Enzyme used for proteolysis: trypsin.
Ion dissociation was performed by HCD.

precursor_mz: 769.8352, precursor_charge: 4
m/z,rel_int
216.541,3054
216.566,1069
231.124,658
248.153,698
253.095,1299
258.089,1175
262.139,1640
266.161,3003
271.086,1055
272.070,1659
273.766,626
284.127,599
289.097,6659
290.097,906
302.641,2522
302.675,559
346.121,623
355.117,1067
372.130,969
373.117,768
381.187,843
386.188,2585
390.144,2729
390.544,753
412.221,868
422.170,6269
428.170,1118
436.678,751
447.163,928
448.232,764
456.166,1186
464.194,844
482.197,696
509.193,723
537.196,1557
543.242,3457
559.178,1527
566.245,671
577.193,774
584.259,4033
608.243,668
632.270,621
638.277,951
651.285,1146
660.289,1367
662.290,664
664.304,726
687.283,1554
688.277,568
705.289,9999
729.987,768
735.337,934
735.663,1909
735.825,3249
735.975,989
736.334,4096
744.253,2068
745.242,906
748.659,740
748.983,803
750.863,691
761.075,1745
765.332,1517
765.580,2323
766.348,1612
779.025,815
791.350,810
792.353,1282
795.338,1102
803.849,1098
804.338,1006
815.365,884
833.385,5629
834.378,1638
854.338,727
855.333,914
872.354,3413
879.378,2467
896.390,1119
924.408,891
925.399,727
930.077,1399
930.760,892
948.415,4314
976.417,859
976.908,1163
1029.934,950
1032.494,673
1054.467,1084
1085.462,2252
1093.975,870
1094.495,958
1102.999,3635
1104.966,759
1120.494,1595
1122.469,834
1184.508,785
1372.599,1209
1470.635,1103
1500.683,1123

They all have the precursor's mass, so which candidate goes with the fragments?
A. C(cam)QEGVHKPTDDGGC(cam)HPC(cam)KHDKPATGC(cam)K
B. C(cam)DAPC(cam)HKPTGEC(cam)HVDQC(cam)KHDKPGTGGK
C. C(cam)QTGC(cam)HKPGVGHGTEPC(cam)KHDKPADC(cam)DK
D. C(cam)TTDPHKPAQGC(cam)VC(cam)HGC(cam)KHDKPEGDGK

Which one? C, C(cam)QTGC(cam)HKPGVGHGTEPC(cam)KHDKPADC(cam)DK. Matched b and y ions by option: 2 for A, 0 for B, 31 for C and 1 for D.

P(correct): 0.99
Ions assigned: {"internal HD": 253.095, "internal PC(cam)": 258.089, "y2+": 262.139, "internal HK": 266.161, "b2-H2O+": 271.086, "b2-NH3+": 272.070, "b2+": 289.097, "internal GC(cam)H": 355.117, "b3-H2O+": 372.130, "b3-NH3+": 373.117, "internal KHD": 381.187, "internal PC(cam)K": 386.188, "b3+": 390.144, "internal DKPA": 412.221, "y3+": 422.170, "b7-NH3++": 428.170, "b7++": 436.678, "b4+": 447.163, "internal PGVGH": 448.232, "internal TGC(cam)H": 456.166, "y4+": 537.196, "y9++": 543.242, "internal PADC(cam)D": 559.178, "y5+": 608.243, "y16+++": 632.270, "y17+++": 651.285, "b12++": 660.289, "y6-H2O+": 687.283, "y6+": 705.289, "y20+++": 735.663, "y12++": 735.825, "y12++ 13C": 736.334, "b6+": 744.253, "b20+++": 748.659, "parent-H2O++++": 765.332, "parent-NH3++++": 765.580, "b21+++": 791.350, "b15-NH3++": 795.338, "b15++": 803.849, "y7-H2O+": 815.365, "y7+": 833.385, "b7-H2O+": 854.338, "b7-NH3+": 855.333, "b7+": 872.354, "y15++": 879.378, "y24+++": 896.390, "y25+++": 930.077, "y8+": 948.415, "y17++": 976.417, "y19++": 1054.467, "y9+": 1085.462, "y20-H2O++": 1093.975, "y20-NH3++": 1094.495, "y20++": 1102.999, "b20++": 1122.469, "y12+": 1470.635}